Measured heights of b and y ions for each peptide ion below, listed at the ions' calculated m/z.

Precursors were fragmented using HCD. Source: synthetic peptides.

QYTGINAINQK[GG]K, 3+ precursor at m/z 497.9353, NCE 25
  147.113 = 3% [y1]
  292.129 = 3% [b2]
  316.180 = 7% [y4^2]
  372.722 = 9% [y5^2]
  389.251 = 8% [y2]
  393.177 = 1% [b3]
  408.240 = 5% [y6^2]
  450.198 = 3% [b4]
  465.262 = 13% [y7^2]
  517.309 = 10% [y3]
  521.804 = 5% [y8^2]
  550.315 = 13% [y9^2]
  563.282 = 5% [b5]
  600.838 = 17% [y10^2]
  631.352 = 100% [y4]
  673.347 = 1% [b11^2]
  677.325 = 16% [b6]
  682.370 = 2% [y11^2]
  744.436 = 18% [y5]
  748.362 = 19% [b7]
  815.473 = 9% [y6]
  929.516 = 6% [y7]

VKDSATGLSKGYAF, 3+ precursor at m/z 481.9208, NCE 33
  166.086 = 100% [y1]
  228.171 = 7% [b2]
  237.123 = 13% [y2]
  301.661 = 2% [b6^2]
  330.172 = 2% [b7^2]
  343.198 = 6% [b3]
  501.267 = 8% [b5]
  522.788 = 2% [b11^2]
  585.303 = 7% [y5]
  602.314 = 4% [b6]
  604.320 = 3% [b12^2]
  639.838 = 2% [b13^2]
  659.336 = 11% [b7]
  672.335 = 25% [y6]
  772.420 = 4% [b8]
  785.419 = 3% [y7]
  842.441 = 6% [y8]
  859.452 = 2% [b9]

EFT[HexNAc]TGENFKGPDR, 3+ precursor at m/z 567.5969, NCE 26
  175.119 = 43% [y1]
  277.118 = 31% [b2]
  387.199 = 17% [y3]
  417.217 = 8% [y7^2]
  444.220 = 100% [y4]
  481.738 = 6% [y8^2]
  510.249 = 66% [y9^2]
  560.773 = 79% [y10^2]
  572.315 = 25% [y5]
  712.836 = 8% [y11^2]
  719.383 = 16% [y6]
  833.426 = 29% [y7]
  962.469 = 8% [y8]
  1019.490 = 37% [y9]
  1120.538 = 29% [y10]

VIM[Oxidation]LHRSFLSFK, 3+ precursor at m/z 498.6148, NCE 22
  147.113 = 3% [y1]
  213.160 = 17% [b2]
  360.195 = 6% [b3]
  381.213 = 1% [y3]
  383.723 = 3% [b6^2]
  427.239 = 1% [b7^2]
  442.753 = 5% [y7^2]
  473.279 = 2% [b4]
  494.297 = 2% [y4]
  500.773 = 3% [b8^2]
  511.283 = 12% [y8^2]
  557.315 = 1% [b9^2]
  567.825 = 20% [y9^2]
  600.832 = 4% [b10^2]
  610.338 = 6% [b5]
  641.342 = 100% [y10^2]
  674.366 = 3% [b11^2]
  697.884 = 29% [y11^2]
  728.398 = 2% [y6]

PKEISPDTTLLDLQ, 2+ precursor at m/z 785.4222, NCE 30
  147.076 = 100% [y1]
  226.155 = 11% [b2]
  260.160 = 53% [y2]
  355.198 = 9% [b3]
  375.187 = 11% [y3]
  468.282 = 16% [b4]
  485.248 = 11% [b9^2]
  488.271 = 11% [y4]
  541.790 = 16% [b10^2]
  555.314 = 28% [b5]
  598.332 = 7% [b11^2]
  601.356 = 3% [y5]
  652.366 = 2% [b6]
  655.846 = 67% [b12^2]
  702.403 = 1% [y6]
  712.388 = 5% [b13^2]
  767.393 = 9% [b7]
  868.441 = 7% [b8]
  969.489 = 15% [b9]
  1015.531 = 6% [y9]
  1082.573 = 21% [b10]
  1102.563 = 2% [y10]
  1195.657 = 19% [b11]
  1310.684 = 34% [b12]
  1423.768 = 17% [b13]

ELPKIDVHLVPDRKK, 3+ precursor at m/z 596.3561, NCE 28
  147.113 = 9% [y1]
  243.134 = 43% [b2]
  275.208 = 7% [y2]
  322.198 = 2% [y5^2]
  340.187 = 26% [b3]
  398.234 = 2% [b7^2]
  428.274 = 21% [y7^2]
  431.309 = 10% [y3]
  466.764 = 17% [b8^2]
  468.282 = 28% [b4]
  496.804 = 100% [y8^2]
  523.306 = 12% [b9^2]
  546.336 = 26% [y4]
  546.338 = 24% [y9^2]
  572.840 = 5% [b10^2]
  581.366 = 7% [b5]
  603.851 = 2% [y10^2]
  643.389 = 38% [y5]
  660.393 = 7% [y11^2]
  696.393 = 7% [b6]
  724.441 = 5% [y12^2]
  742.457 = 24% [y6]
  772.967 = 29% [y13^2]
  795.461 = 9% [b7]
  855.541 = 14% [y7]
  932.520 = 5% [b8]
  992.600 = 19% [y8]
  1045.604 = 16% [b9]

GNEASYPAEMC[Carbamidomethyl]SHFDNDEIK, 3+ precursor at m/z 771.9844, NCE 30
  147.113 = 20% [y1]
  172.072 = 47% [b2]
  260.197 = 18% [y2]
  301.114 = 32% [b3]
  372.151 = 4% [b4]
  389.239 = 7% [y3]
  459.183 = 3% [b5]
  618.309 = 12% [y5]
  622.247 = 2% [b6]
  632.767 = 3% [y10^2]
  698.287 = 3% [y11^2]
  717.774 = 17% [b13^2]
  733.336 = 9% [y6]
  762.808 = 10% [y12^2]
  798.327 = 9% [y13^2]
  846.853 = 100% [y14^2]
  880.405 = 14% [y7]
  928.385 = 12% [y15^2]
  971.901 = 9% [y16^2]
  1007.419 = 4% [y17^2]
  1017.464 = 5% [y8]
  1104.496 = 12% [y9]
  1264.526 = 11% [y10]
  1395.567 = 3% [y11]

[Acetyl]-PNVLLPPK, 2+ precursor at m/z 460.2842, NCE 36
  147.113 = 17% [y1]
  244.166 = 23% [y2]
  254.114 = 32% [b2]
  341.218 = 100% [y3]
  353.182 = 29% [b3]
  454.302 = 12% [y4]
  466.266 = 6% [b4]
  567.386 = 4% [y5]
  666.455 = 3% [y6]
  780.498 = 3% [y7]

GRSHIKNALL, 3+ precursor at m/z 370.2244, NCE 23
  132.102 = 50% [y1]
  219.614 = 5% [b4^2]
  245.186 = 2% [y2]
  340.204 = 5% [b6^2]
  397.225 = 8% [b7^2]
  432.744 = 65% [b8^2]
  438.221 = 25% [b4]
  489.286 = 100% [b9^2]
  551.305 = 25% [b5]
  558.361 = 5% [y5]
  679.400 = 8% [b6]